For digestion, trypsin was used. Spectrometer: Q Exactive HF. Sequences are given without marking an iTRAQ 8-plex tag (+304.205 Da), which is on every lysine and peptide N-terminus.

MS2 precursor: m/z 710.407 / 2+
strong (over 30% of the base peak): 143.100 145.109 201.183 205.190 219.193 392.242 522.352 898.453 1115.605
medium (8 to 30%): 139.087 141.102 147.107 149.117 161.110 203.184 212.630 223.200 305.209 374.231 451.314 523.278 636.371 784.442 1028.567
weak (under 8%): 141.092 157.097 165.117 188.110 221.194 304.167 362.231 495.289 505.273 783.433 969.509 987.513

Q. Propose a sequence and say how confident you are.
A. SMLFDAK
Chance of being right: 0.99

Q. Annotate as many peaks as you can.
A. 522.35 [y2]; 898.45 [b5]; 392.24 [b1]; 636.37 [b3]; 523.28 [b2]; 451.31 [y1]; 305.21 [tag ion]; 784.44 [y4]; 1028.57 [y6]; 783.43 [b4]; 505.27 [b2-H2O]; 495.29 [a2]; 969.51 [b6]

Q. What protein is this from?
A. ATP synthase subunit b (A0A3Q1FXG5), residues 160 to 166.

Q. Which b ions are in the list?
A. b1, b2, b3, b4, b5 and b6.

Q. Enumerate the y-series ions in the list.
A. y1, y2, y4 and y6.

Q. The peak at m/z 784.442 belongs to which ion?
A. The ion observed at m/z 784.442 is y4. It represents the last 4 residues (FDAK), charge 1+.